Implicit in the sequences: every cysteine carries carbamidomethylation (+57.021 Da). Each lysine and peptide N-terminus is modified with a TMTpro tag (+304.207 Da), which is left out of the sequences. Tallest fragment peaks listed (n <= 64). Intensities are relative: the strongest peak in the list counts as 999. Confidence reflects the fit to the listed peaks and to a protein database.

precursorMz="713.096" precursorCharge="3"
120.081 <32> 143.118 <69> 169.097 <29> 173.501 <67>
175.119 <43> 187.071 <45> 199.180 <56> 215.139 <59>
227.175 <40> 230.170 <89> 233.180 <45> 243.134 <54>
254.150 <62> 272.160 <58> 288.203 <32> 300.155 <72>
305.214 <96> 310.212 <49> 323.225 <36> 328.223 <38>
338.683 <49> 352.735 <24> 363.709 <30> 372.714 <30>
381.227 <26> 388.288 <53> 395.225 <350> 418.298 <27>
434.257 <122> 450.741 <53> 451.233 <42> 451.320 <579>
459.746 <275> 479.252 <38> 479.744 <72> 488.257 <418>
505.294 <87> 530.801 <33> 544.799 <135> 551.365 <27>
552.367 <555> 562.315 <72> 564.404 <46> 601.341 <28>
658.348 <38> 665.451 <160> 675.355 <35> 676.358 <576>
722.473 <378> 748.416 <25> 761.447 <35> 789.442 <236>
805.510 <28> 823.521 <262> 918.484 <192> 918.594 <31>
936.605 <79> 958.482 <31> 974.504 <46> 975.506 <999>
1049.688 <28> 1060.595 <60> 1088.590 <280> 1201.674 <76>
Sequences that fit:
  EAGNLEGILLTGLTK (confident)
Mods: only the fixed ones; Molecular formula: C83[13C]14H167N19[15N]4O29; Share of listed intensity explained: 71%; Measured neutral mass: 2136.266 Da; Residues the ladder does not order: none
Peaks accounted for:
975.506 b7
451.320 y1
676.358 b4
552.367 y2
722.473 y4
1088.590 b8
823.521 y5
789.442 b5
918.484 b6
665.451 y3
434.257 b1
305.214 cleaved tag
505.294 b2
936.605 y6
1201.674 b9
562.315 b3
300.155 internal LEG
254.150 internal LTG-H2O
1060.595 a8
215.139 internal LT
272.160 internal LTG
199.180 internal IL-CO
243.134 internal LE
310.212 internal LLT-H2O
187.071 internal EG
227.175 internal IL
328.223 internal LLT
658.348 b4-H2O
761.447 a5
958.482 b7-NH3
918.594 y6-H2O
805.510 y5-H2O
1049.688 y7
352.735 y4-H2O++

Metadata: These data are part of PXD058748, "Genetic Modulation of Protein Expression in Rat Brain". The biological material was derived from Rattus norvegicus. Recorded for this sample: material: whole brain. The peptides result from digestion with trypsin. Acquisition details: instrument Orbitrap Fusion, fragmentation HCD.